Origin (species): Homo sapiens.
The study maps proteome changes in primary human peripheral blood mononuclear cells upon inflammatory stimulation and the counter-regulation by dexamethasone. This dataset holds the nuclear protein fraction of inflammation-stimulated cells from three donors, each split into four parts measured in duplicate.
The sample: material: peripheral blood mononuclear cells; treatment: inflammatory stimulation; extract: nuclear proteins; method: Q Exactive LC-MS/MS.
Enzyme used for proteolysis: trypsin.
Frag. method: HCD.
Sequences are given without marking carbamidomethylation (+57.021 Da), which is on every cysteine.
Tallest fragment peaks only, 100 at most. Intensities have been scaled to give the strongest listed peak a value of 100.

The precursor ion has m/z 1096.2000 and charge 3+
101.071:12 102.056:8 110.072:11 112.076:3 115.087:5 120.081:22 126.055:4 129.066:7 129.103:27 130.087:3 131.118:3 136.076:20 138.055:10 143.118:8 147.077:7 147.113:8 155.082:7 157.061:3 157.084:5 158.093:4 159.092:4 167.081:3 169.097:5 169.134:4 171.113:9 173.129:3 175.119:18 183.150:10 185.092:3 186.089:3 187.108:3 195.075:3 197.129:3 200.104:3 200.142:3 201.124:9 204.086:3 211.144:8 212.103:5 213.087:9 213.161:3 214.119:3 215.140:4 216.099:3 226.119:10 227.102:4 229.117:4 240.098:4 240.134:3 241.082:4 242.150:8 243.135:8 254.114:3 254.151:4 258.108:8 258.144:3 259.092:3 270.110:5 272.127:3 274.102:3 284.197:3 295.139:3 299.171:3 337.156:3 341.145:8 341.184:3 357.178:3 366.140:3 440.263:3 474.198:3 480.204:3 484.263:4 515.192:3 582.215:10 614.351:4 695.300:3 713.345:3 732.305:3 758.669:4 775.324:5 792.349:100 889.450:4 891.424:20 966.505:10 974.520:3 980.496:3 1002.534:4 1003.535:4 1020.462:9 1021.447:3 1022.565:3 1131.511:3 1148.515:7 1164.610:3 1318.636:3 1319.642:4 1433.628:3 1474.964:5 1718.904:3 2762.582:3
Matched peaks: {"175.119": "y(1) +R", "582.215": "y(4) +CSC", "695.300": "y(5) +L", "792.349": "y(6) +P", "891.424": "y(7) +V", "1020.462": "y(8) +E", "1148.515": "y(9) +Q", "1318.636": "y(11) +GL", "171.113": "b(2) +GI", "284.197": "b(3) +L", "158.093": "y(1)-NH3", "775.324": "y(6)-NH3", "1131.511": "y(9)-NH3", "143.118": "a(2)", "240.098": "internal AEG-H2O", "242.150": "internal GLA", "258.108": "internal AEG", "270.110": "internal GPD", "274.102": "internal TDG", "299.171": "internal LAN", "357.178": "internal QEV", "101.071": "imm(Q)", "102.056": "imm(E)", "1319.642": "y(11) iso1"}
First choice: GILSSQAEGLANGPDVLETDGLQEVPLCSCR at M+1 [0.85] or GILSSQAEGLAN[Deamidated]GPDVLETDGLQEVPLCSCR [0.05]
Either deamidation, or the instrument picked a heavier isotope.
Modified residues: only the fixed ones
Chemical formula: C136H225N39O51S2
Calculated monoisotopic mass: 3284.5653 Da
Explained intensity: 40%
Protein's organism: Homo sapiens